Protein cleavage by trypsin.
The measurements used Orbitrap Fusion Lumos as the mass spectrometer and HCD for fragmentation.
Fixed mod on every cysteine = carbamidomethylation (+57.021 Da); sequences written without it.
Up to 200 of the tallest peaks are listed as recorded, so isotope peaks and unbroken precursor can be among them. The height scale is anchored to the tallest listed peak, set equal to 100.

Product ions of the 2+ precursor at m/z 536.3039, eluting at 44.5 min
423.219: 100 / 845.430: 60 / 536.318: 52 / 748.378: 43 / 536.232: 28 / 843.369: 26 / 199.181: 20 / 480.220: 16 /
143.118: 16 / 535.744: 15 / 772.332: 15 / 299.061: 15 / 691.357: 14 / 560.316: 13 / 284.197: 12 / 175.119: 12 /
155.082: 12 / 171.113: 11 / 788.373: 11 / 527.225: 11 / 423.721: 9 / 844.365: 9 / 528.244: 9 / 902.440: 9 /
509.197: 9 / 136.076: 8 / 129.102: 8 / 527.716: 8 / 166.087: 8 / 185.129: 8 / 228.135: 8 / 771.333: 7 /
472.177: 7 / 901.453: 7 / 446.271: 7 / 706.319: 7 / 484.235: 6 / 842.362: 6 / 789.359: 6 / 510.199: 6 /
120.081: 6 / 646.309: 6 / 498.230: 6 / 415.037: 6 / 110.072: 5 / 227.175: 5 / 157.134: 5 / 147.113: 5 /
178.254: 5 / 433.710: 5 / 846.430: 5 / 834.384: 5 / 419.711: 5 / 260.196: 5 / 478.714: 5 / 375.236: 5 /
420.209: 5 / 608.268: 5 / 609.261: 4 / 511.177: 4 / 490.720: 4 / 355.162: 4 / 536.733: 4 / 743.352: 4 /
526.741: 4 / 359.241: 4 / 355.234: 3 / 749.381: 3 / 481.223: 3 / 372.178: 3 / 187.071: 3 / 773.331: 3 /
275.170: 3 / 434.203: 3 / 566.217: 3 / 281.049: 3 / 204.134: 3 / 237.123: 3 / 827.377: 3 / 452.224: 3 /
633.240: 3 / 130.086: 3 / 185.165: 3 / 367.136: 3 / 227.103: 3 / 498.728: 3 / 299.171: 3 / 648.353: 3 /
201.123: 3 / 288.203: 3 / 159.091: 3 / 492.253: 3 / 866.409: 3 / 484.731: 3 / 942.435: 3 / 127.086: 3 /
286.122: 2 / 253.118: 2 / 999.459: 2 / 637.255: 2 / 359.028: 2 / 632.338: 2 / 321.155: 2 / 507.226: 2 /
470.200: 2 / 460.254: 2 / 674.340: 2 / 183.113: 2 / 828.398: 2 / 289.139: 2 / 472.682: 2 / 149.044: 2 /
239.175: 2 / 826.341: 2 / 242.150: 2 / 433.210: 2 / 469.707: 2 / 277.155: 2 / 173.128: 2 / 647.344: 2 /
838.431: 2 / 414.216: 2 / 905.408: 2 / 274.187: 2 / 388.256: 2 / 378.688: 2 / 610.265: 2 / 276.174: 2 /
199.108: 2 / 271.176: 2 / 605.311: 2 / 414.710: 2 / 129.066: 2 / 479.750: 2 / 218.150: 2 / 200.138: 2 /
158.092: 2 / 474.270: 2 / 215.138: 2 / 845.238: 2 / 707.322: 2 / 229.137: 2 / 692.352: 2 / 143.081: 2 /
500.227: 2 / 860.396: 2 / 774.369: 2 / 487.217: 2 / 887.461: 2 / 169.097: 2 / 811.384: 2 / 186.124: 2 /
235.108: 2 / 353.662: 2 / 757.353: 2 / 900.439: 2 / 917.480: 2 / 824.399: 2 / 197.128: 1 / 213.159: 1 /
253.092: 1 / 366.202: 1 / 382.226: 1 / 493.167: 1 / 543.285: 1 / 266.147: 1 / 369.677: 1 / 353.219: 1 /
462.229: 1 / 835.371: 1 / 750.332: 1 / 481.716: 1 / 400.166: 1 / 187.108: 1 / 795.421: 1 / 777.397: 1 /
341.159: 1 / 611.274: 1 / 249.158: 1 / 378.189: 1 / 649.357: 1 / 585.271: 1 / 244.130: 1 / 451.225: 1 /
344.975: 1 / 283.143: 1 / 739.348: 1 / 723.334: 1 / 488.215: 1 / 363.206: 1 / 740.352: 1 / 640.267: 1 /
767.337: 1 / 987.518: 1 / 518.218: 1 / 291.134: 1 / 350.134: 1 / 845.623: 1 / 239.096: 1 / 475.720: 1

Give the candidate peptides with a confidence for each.
1. LLPGMNATVR 0.99

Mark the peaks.
y1-NH3 at 158.092, y1 at 175.119, a2 at 199.181, b2 at 227.175, y2 at 274.187, int PGM at 286.122, y3 at 375.236, int PGMN at 400.166, y8-H2O^2 at 414.216, y8-NH3^2 at 414.710, y8^2 at 423.219, y8^2 M+1 at 423.721, y4 at 446.271, y5-NH3 at 543.285, y5 at 560.316, y6 at 691.357, y7 at 748.378, y7 M+1 at 749.381, y8-NH3 at 828.398, y8 at 845.430, y8 M+1 at 846.430

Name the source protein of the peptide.
Secretion protein HlyD (Moth_2323, Q2RG29), residues 218 to 227; the same sequence is also encoded elsewhere (other genes: 1).

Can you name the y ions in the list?
y1, y2, y3, y4, y5, y6, y7 and y8.